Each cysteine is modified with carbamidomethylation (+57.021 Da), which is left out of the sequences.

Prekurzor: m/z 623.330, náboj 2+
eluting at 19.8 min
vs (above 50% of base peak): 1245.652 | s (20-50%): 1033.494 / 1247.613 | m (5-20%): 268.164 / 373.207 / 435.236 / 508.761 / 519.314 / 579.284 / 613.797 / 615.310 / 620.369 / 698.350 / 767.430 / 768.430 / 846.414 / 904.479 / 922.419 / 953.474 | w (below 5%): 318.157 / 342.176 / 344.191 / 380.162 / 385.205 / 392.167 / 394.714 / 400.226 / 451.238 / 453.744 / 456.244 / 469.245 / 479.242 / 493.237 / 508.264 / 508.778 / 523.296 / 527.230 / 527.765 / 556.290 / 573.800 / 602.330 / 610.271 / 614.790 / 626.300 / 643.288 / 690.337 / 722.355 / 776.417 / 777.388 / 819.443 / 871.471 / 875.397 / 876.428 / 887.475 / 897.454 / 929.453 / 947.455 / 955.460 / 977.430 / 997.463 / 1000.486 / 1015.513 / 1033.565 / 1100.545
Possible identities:
  VNQHFTGITTK | strong
Monoisotopic mass: 1244.6513 Da; Explained intensity: 39%; Bonds covered: 6 of 10; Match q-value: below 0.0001; Taxon: Flavobacterium johnsoniae; Precursor neutral mass: 1244.645 Da
Ion assignments:
1245.652  prec
519.314  y5
904.479  y8
620.369  y6
767.430  y7
342.176  b3
451.238  a4
897.454  b8
626.300  b5
573.800  y10²⁺
508.264  y9-NH3²⁺
887.475  y8-NH3
1015.513  y9-NH3
479.242  b4

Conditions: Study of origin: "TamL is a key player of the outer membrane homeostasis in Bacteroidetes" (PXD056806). The biological source of the sample is Flavobacterium johnsoniae. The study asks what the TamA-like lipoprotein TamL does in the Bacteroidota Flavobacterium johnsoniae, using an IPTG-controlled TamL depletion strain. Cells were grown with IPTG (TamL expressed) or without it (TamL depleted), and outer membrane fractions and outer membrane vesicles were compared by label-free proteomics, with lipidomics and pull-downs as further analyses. Outer membrane or OMV proteins digested by FASP with trypsin; nanoLC (C18 Aurora 25 cm, 60 min gradient) on timsTOF Pro with DDA-PASEF. The sample: medium: CYE medium. The protease here was trypsin. What were the spectra measured on? timsTOF Pro.